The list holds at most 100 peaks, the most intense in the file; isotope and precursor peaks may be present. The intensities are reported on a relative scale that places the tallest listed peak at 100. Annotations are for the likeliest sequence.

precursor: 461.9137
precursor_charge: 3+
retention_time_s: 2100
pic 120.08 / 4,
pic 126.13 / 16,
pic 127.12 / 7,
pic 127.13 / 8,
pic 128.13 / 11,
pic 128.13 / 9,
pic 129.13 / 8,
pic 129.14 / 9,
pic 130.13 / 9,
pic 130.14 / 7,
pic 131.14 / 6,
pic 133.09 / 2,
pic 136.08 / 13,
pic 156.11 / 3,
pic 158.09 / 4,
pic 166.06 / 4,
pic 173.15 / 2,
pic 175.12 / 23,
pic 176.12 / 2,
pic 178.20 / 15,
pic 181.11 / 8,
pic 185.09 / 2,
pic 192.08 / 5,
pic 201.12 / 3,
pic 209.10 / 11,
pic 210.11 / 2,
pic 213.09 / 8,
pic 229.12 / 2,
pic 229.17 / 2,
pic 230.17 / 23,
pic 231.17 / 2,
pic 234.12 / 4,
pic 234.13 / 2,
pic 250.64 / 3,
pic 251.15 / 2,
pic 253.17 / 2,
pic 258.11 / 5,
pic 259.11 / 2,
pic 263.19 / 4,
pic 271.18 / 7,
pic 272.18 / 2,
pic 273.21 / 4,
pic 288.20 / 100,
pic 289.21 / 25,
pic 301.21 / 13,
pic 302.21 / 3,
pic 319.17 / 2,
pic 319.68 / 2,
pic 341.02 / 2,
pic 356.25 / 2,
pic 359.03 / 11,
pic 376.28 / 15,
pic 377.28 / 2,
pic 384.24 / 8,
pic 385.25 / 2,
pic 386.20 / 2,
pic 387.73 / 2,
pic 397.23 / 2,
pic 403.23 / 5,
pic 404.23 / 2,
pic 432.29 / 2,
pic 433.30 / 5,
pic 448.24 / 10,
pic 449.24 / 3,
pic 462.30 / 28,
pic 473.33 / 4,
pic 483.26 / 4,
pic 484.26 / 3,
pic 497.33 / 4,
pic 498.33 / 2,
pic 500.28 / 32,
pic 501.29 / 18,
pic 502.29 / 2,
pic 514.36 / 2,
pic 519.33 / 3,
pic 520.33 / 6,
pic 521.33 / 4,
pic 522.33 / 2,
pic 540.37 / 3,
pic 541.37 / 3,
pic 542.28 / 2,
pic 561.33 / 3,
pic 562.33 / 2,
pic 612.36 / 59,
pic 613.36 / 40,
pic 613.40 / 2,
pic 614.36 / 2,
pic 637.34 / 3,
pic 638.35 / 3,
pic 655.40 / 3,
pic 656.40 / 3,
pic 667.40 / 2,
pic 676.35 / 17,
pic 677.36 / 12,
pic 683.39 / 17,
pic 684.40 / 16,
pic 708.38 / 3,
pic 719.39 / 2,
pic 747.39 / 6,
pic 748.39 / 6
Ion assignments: reporter (126.13), reporter (127.12), reporter (127.13), reporter (128.13), reporter (128.13), reporter (129.13), reporter (129.14), reporter (130.13), reporter (130.14), reporter (131.14), y1-NH3 (158.09), y1 (175.12), y1 isotope (176.12), internal AH-CO (181.11), internal PD-CO (185.09), internal LD-CO (201.12), internal AH (209.10), internal AH isotope (210.11), internal PD (213.09), internal LD (229.12), tag ion (230.17), tag ion isotope (231.17), y4++ (250.64), y4++ isotope (251.15), y2-NH3 (271.18), y2-NH3 isotope (272.18), a1 (273.21), y2 (288.20), y2 isotope (289.21), b1 (301.21), b1 isotope (302.21), y5++ (319.17), b2-CH4SO (384.24), b2-CH4SO isotope (385.25), y3-NH3 (386.20), y3 (403.23), y3 isotope (404.23), b2 (448.24), b2 isotope (449.24), y4-NH3 (483.26), b3-CH4SO (497.33), b3-CH4SO isotope (498.33), y4 (500.28), y4 isotope (501.29), y4 2nd isotope (502.29), b3 (561.33), b3 isotope (562.33), b4-CH4SO (612.36), b4-CH4SO isotope (613.36), b4-CH4SO 2nd isotope (614.36), y5 (637.34), b4 (676.35), b4 isotope (677.36), b5-CH4SO (683.39), y6 (708.38), a5 (719.39), b5 (747.39), b5 isotope (748.39)
Best candidate: (tmt)-AM(ox)LDAHPDIR
ID confidence: near certain
Molecular formula: C56[13C]4H99N16[15N]O18S
Theoretical neutral mass: 1382.7179 Da
Precursor error: +1.0 ppm
Share of listed intensity explained: 75%
Bond coverage: 9 of 9
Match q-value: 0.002
Protein: Protein-tyrosine sulfotransferase 1 (Tpst1, O70281)
Observed mass: 1382.719 Da

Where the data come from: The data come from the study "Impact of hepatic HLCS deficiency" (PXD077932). The sample derives from Mus musculus. Sample conditions: run type: fraction series; material: liver; genotype: Hlcs floxed; time: 24 h fasted; tmt mix: eGFP-injected control and iCre-injected Hlcs liver knockout; fraction: 23. The protease here was trypsin. The measurements used Orbitrap Fusion Lumos as the mass spectrometer and HCD for fragmentation.